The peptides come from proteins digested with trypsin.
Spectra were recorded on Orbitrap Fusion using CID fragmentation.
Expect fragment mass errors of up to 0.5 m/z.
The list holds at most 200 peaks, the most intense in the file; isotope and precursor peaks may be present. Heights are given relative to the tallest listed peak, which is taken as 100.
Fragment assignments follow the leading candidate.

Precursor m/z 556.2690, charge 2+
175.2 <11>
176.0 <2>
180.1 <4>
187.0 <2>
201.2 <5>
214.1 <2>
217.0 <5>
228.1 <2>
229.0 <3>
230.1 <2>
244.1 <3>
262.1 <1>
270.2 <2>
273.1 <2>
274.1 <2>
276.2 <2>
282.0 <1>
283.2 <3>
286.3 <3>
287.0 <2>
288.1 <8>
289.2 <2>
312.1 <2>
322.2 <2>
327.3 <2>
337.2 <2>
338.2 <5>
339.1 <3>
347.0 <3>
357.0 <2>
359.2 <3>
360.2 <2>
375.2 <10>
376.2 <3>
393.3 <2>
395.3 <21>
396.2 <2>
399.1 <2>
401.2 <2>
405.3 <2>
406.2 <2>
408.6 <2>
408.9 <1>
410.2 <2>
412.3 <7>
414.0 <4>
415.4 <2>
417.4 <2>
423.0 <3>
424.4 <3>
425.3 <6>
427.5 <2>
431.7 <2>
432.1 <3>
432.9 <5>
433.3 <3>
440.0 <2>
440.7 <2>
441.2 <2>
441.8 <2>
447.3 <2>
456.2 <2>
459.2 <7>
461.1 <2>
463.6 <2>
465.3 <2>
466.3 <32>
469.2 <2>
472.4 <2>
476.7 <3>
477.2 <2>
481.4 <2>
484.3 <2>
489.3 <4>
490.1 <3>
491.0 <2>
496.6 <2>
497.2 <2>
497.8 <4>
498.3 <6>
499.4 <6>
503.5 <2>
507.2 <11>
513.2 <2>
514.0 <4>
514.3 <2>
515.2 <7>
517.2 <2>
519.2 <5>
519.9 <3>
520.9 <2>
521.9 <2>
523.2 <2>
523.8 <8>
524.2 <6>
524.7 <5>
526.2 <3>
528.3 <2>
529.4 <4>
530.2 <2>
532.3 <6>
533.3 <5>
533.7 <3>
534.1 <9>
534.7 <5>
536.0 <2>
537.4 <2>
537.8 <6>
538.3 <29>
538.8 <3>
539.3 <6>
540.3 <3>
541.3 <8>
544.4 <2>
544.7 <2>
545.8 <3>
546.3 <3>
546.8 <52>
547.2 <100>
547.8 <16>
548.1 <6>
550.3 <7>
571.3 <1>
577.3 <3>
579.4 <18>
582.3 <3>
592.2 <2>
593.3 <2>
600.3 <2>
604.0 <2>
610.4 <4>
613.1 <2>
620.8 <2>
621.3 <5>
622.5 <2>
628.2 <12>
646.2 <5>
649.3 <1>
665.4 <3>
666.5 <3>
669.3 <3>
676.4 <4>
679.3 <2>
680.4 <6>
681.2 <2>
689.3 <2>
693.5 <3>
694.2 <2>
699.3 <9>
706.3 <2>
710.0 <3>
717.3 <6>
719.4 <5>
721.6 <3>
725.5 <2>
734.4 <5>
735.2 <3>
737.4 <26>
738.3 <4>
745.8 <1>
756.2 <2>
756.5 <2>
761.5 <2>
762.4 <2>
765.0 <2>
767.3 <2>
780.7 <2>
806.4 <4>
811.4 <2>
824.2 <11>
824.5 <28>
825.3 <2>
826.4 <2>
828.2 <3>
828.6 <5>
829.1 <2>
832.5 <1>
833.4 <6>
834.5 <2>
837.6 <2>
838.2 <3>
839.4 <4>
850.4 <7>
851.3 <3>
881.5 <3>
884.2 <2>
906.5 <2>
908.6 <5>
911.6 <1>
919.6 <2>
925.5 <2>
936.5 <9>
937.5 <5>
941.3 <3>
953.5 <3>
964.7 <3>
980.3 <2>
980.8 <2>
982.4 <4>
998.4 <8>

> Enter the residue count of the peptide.
It has 11 residues.

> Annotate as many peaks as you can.
175.2 y1, 288.1 b3, 338.2 y2, 375.2 b4, 376.2 b4 13C, 395.3 y3, 396.2 y3 13C, 432.1 b5, 466.3 y4, 515.2 b6-H2O, 547.2 prec-H2O²⁺, 579.4 y5, 628.2 b7-H2O, 680.4 y6, 737.4 y7, 738.3 y7 13C, 824.5 y8, 936.5 y9-NH3, 953.5 y9

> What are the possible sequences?
TGESGTIAGYR
P(correct): 0.99